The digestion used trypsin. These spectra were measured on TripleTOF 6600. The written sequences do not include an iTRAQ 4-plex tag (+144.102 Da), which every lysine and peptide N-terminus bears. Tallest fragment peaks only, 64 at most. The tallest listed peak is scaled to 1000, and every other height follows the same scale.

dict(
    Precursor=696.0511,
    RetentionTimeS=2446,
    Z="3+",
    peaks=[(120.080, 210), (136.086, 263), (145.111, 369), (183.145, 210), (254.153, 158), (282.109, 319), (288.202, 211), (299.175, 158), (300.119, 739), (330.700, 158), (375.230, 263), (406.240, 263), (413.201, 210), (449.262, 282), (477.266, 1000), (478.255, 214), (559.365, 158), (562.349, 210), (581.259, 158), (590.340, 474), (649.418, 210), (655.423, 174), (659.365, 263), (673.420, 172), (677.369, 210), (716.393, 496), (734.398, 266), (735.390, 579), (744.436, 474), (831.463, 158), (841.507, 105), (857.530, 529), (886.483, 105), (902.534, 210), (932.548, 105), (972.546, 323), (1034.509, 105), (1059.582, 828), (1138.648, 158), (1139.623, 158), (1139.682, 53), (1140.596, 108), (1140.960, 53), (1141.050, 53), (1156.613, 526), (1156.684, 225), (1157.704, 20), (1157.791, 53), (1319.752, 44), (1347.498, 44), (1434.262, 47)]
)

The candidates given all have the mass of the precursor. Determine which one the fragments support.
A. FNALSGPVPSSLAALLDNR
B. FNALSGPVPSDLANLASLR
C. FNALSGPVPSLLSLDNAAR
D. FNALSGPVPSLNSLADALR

Candidate B.

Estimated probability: 0.99
Fragment assignments:
- b3, 477.266
- y10, 1059.582
- int(PSD), 300.119
- y8, 857.530
- y11, 1156.613
- b6-H2O, 716.393
- b4, 590.340
- y7, 744.436
- intact tag, 145.111
- y9, 972.546
- int(PSD-H2O), 282.109
- a3, 449.262
- b6, 734.398
- y3, 375.230
- b5-H2O, 659.365
- y9-NH3^2, 478.255
- y2, 288.202
- F immonium, 120.080
- int(PSDL), 413.201
- a4, 562.349
- b5, 677.369
- y6, 673.420
- int(GPV), 254.153
- int(NAL), 299.175
- y5, 559.365
- b7, 831.463
- y11-H2O, 1138.648
- y11-NH3, 1139.623